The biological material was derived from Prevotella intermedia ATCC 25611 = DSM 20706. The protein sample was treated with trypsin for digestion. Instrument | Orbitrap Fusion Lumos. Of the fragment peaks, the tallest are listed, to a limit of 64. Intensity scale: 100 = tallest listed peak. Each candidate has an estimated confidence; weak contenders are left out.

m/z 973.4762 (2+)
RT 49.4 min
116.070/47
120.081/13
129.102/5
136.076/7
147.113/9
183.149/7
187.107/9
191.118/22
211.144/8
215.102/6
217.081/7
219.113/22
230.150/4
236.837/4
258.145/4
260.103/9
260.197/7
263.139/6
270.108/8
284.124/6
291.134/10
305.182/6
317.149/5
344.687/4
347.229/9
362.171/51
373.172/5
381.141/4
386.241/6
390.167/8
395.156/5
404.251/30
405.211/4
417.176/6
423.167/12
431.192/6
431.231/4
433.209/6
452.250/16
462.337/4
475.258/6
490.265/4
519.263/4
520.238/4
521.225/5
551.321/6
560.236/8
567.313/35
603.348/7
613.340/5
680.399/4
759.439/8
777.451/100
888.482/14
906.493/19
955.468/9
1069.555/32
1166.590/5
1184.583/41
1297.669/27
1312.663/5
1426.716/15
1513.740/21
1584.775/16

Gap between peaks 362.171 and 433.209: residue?
The interval measures 71.038 and matches alanine (A), residue mass 71.037.

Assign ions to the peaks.
147.113 is y1 +K | 260.197 is y2 +L | 347.229 is y3 +S | 404.251 is y4 +G | 567.313 is y5 +Y | 680.399 is y6 +L | 777.451 is y7 +P | 906.493 is y8 +E | 1069.555 is y9 +Y | 1184.583 is y10 +D | 1297.669 is y11 +L | 1426.716 is y12 +E | 1513.740 is y13 +S | 1584.775 is y14 +A | 219.113 is b2 +AF | 362.171 is b3 +E(+14.02) | 433.209 is b4 +A | 520.238 is b5 +S | 129.102 is y1-H2O | 386.241 is y4-H2O | 759.439 is y7-H2O | 888.482 is y8-H2O | 191.118 is a2 | 405.211 is a4 | 183.149 is int(PL-CO) | 187.107 is int(E(+14.02)A-CO) | 211.144 is int(PL) | 215.102 is int(E(+14.02)A) | 217.081 is int(SE) | 258.145 is int(GSL) | 263.139 is int(FE(+14.02)-CO) | 291.134 is int(FE(+14.02)) | 390.167 is int(YEP) | 431.231 is int(PLYG) | 521.225 is int(ELDY) | 120.081 is imm F | 136.076 is imm Y

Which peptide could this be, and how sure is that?
AFE(+14.02)ASELDYEPLYGSLK (0.90)

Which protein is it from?
Large ribosomal subunit protein uL10 (CLI71_05940, A0A1P8JJN0), residues 61 to 77; it is shared, with other genes numbering 2.

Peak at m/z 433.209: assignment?
Ion b4 is the peak at m/z 433.209: the first 4 residues (AFEA), charge 1+.